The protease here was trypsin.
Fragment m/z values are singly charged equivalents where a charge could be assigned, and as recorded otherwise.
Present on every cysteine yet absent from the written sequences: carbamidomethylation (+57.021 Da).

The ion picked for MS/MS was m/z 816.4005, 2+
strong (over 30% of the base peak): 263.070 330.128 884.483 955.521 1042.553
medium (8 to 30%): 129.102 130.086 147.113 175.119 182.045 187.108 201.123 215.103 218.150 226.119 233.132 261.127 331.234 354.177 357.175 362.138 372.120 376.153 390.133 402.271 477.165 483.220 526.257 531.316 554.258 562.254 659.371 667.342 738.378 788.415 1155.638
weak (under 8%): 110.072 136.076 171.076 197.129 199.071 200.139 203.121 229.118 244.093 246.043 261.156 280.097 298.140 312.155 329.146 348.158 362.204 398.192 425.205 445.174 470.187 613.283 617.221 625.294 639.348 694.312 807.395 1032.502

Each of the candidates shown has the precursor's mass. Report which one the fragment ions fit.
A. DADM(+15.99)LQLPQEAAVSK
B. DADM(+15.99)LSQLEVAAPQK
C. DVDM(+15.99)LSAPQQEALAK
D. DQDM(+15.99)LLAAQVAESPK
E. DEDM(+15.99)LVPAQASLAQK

C - DVDM(+15.99)LSAPQQEALAK. Matched fragment ions of the b and y series: 1 for A, 1 for B, 13 for C, 2 for D and 1 for E.

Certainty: secure, 99%
Assigned peaks: 129.10 y1-H2O+; 130.09 y1-NH3+; 147.11 y1+; 187.11 a2+; 200.14 y2-H2O+; 201.12 y2-NH3+; 215.10 b2+; 218.15 y2+; 226.12 PQ internal; 233.13 M(+15.99)L-CO internal; 261.13 M(+15.99)L internal; 263.07 DM(+15.99) internal; 329.15 QEA internal; 330.13 b3+; 331.23 y3+; 348.16 M(+15.99)LS internal; 354.18 PQQ internal; 362.14 VDM(+15.99) internal; 376.15 DM(+15.99)L internal; 402.27 y4+; 477.17 b4+; 483.22 PQQE internal; 531.32 y5+; 554.26 PQQEA internal; 613.28 b6-CH4SO+; 659.37 y6+; 667.34 PQQEAL internal; 807.40 p-H2O++; 884.48 y8+; 955.52 y9+; 1042.55 y10+; 1155.64 y11+